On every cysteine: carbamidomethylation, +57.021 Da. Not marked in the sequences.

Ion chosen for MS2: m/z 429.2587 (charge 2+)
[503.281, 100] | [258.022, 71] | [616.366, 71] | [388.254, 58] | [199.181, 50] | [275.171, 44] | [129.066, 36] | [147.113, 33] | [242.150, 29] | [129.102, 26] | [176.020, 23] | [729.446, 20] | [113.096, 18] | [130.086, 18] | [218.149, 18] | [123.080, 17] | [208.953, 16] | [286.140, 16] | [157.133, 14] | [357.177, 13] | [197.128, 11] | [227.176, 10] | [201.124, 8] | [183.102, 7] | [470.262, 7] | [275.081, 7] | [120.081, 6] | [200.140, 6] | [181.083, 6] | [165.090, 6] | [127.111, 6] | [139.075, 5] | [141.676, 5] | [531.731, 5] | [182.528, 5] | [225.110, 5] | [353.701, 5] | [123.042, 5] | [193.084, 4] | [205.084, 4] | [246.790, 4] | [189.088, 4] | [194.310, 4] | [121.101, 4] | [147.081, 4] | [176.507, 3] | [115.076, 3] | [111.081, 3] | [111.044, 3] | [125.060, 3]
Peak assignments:
147.113  y(1) +K
218.149  y(2) +A
275.171  y(3) +G
388.254  y(4) +I
503.281  y(5) +D
616.366  y(6) +I
729.446  y(7) +L
129.066  b(2) +GA
242.150  b(3) +L
470.262  b(5) +ID
129.102  y(1)-H2O
130.086  y(1)-NH3
200.140  y(2)-H2O
201.124  y(2)-NH3
199.181  LI-CO internal
227.176  LI internal
286.140  DIG internal
357.177  DIGA internal
Rank 1: GALIDIGAK
Posterior probability: 99%
Other possibilities: none close
Molecular formula: C38H68N10O12 | Precursor error: +1.2 ppm | Matched intensity: 66% | Taxon: Synechococcus sp. | Residues the ladder does not order: G1-A2

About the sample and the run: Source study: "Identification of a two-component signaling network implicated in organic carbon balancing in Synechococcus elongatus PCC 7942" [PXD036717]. The sample was obtained from Synechococcus elongatus PCC 7942 = FACHB-805. Conditions of this sample: strain: PCC 7942; material: cells; genotype: sucrose export strain (CscB-SPS); extract: streptavidin-enriched biotinylated proteins; comparison: ManS-APEX2 bait versus parent strain without fusion. The proteins had been digested by trypsin. The mass spectrometer used for acquisition was Q Exactive. Processing: isotope clusters collapsed and converted to charge 1; other peaks left as measured.